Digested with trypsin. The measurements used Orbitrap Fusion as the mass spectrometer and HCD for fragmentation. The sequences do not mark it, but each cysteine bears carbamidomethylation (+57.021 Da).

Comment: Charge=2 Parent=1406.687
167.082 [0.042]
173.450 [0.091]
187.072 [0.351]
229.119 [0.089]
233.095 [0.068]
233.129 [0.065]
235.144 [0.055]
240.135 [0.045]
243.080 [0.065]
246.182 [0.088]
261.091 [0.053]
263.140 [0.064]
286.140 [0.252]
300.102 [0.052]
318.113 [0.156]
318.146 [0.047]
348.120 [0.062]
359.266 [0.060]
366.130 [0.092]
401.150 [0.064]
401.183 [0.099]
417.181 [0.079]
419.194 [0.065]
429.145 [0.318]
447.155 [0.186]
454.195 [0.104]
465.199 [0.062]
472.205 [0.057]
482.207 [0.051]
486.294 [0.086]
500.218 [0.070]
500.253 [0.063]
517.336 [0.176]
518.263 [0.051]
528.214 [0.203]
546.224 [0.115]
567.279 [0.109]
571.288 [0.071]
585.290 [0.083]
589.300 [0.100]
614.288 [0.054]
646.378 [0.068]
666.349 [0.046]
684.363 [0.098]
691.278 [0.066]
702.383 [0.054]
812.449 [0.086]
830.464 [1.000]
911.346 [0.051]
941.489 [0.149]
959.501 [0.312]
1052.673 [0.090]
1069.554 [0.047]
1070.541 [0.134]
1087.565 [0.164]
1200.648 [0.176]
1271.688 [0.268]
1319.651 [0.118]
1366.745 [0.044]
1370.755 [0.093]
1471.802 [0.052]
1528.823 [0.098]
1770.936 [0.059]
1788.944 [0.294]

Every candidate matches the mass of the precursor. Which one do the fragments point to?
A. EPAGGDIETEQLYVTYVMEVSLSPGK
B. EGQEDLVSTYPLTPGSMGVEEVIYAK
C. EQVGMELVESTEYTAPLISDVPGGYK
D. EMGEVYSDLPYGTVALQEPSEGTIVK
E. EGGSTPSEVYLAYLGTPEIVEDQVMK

Answer: D

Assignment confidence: high, 99%
Matched peaks:
187.072: internal GE
229.119: internal EV
233.095: a2
235.144: internal VY-CO
243.080: b2-H2O
246.182: y2
261.091: b2
263.140: internal VY
286.140: internal GEV
300.102: b3-H2O
318.113: b3
318.146: internal PYG
348.120: internal YSD-H2O
359.266: y3
366.130: internal YSD
417.181: internal MGEV
419.194: internal PYGT
429.145: b4-H2O
447.155: b4
465.199: internal VYSD
472.205: internal PSEGT
517.336: y5
518.263: internal PYGTV
528.214: b5-H2O
546.224: b5
585.290: internal PSEGTI
589.300: internal PYGTVA
646.378: y6
691.278: b6-H2O
812.449: y8-H2O
830.464: y8
911.346: b8
941.489: y9-H2O
959.501: y9
1069.554: y10-H2O
1070.541: y10-NH3
1087.565: y10
1200.648: y11
1271.688: y12
1370.755: y13
1471.802: y14
1528.823: y15
1770.936: y17-H2O
1788.944: y17